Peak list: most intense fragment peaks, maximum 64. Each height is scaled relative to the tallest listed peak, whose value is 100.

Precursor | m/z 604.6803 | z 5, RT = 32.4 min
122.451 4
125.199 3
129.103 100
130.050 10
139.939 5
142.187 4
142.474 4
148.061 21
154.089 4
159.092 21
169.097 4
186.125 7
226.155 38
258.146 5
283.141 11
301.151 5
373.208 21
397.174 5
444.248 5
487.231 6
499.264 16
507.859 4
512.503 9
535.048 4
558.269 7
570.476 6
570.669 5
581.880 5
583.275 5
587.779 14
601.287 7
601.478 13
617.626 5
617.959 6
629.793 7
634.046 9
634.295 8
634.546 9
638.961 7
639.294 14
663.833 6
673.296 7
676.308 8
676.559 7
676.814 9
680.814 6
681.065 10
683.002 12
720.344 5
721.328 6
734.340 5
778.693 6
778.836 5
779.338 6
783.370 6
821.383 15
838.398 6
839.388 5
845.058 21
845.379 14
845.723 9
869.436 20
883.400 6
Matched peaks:
148.061 y1
373.208 y3
444.248 y4
869.436 y8
663.833 y12++
683.002 y18+++
821.383 y22+++
845.058 y23+++
301.151 b3
487.231 b4
558.269 b5
673.296 b6
778.836 b14++
130.050 y1-H2O
258.146 y2-H2O
283.141 b3-H2O
159.092 W immonium
779.338 b14++ 13C
Best candidate: DGKWADGNEPERNSHAEEKPAEQAPKE
Confidence: probable, 90%
Modified residues: none | Chemical formula: C126H191N39O48 | Calculated monoisotopic mass: 3018.3704 Da | Precursor mass error: -1.7 ppm | Backbone bonds with an ion: 11 of 26 | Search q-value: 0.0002 | Source protein: Tetratricopeptide repeat protein 14 homolog isoform X1 (LOC113501474, A0A7E5WCR3) | Taxon: Trichoplusia ni | Residues the ladder does not order: D1-K3, G7-E9, P10-S14, A16-K19, P20-Q23, P25-K26

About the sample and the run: Sample: Trichoplusia ni. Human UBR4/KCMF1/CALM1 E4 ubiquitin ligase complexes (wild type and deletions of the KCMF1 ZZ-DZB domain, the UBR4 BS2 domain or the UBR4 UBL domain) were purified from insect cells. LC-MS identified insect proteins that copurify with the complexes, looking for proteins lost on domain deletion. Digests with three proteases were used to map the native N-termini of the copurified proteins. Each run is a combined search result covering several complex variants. Sample conditions: strain: High Five cells; material: purified recombinant human UBR4/KCMF1/CALM1 complex with copurified insect proteins; extract: HisTrap affinity and size-exclusion purification. Proteins were cut into peptides with Asp-N. Fragmentation: HCD; instrument: Orbitrap Exploris 480.